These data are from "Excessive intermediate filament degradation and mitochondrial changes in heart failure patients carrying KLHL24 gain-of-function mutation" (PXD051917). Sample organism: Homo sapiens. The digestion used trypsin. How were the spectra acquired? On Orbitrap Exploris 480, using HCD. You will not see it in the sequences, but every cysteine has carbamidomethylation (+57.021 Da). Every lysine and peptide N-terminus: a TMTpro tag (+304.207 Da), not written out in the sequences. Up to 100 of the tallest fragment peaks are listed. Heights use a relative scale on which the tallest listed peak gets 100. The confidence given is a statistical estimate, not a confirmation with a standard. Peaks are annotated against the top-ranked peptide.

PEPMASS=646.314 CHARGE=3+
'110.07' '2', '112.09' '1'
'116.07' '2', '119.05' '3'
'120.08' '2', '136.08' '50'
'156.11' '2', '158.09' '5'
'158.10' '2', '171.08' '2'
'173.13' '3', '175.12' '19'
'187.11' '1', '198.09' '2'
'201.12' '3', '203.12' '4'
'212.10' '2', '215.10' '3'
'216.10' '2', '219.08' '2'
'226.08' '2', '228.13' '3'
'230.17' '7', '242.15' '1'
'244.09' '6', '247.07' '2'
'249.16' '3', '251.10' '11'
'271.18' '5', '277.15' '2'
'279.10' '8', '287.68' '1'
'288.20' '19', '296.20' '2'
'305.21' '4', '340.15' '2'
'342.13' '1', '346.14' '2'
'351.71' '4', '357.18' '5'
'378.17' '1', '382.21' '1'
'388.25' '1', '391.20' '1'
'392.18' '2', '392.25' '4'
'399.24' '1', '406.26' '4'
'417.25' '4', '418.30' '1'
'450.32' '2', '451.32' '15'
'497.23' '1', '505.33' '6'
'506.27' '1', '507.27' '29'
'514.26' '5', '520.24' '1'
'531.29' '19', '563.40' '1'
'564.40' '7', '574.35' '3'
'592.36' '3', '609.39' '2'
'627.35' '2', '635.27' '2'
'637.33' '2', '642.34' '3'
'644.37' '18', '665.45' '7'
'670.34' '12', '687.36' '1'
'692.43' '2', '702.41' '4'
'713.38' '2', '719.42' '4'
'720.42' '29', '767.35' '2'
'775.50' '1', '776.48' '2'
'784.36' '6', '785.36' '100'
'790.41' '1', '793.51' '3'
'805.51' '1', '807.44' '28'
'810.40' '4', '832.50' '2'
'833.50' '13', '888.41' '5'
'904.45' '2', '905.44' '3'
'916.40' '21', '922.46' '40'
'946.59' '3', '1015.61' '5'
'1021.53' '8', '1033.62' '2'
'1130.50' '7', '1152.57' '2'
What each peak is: y1 +R = 175.12 | y2 +L = 288.20 | y3 +E = 417.25 | y4 +N = 531.29 | y5 +L = 644.37 | y6 +Y = 807.44 | y7 +D = 922.46 | y8 +V = 1021.53 | y9 +M = 1152.57 | b1 +S = 392.25 | b2 +D = 507.27 | b3 +Y = 670.34 | b4 +D = 785.36 | b5 +M = 916.40 | b7 +VD = 1130.50 | y1-NH3 = 158.09 | y2-NH3 = 271.18 | y3-H2O = 399.24 | y4-NH3 = 514.26 | y5-NH3 = 627.35 | y6-NH3 = 790.41 | y7-H2O = 904.45 | y7-NH3 = 905.44 | b4-H2O = 767.35 | a3 = 642.34 | a5 = 888.41 | VD-CO internal = 187.11 | VD internal = 215.10 | NE-CO internal = 216.10 | DM-CO internal = 219.08 | NE-H2O internal = 226.08 | LN internal = 228.13 | NE internal = 244.09 | DM internal = 247.07 | YL-CO internal = 249.16 | DY-CO internal = 251.10 | YL internal = 277.15 | DY internal = 279.10 | DMV internal = 346.14 | LNE internal = 357.18 | VDY internal = 378.17 | YLN internal = 391.20 | DYL internal = 392.18 | YLNE internal = 520.24 | imm(R-NH3) = 112.09 | imm(Y) = 136.08 | intact tag = 305.21
Candidate sequences: {"SDYDMVDYLNELR": "near certain, 99%"}
PTMs: only the fixed ones
Theoretical neutral mass: 1935.9209 Da
Bonds covered: 12 of 12
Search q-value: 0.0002
Looks chimeric with: TVSQIISLQTLK/3 at m/z 647.07, with y1 = 451.32 | b2 = 505.33 | y2 = 564.40 | b3 = 592.36 | y3 = 665.45 | b4 = 720.42 | y4 = 793.51 | b5 = 833.50 | b6 = 946.59 | b7 = 1033.62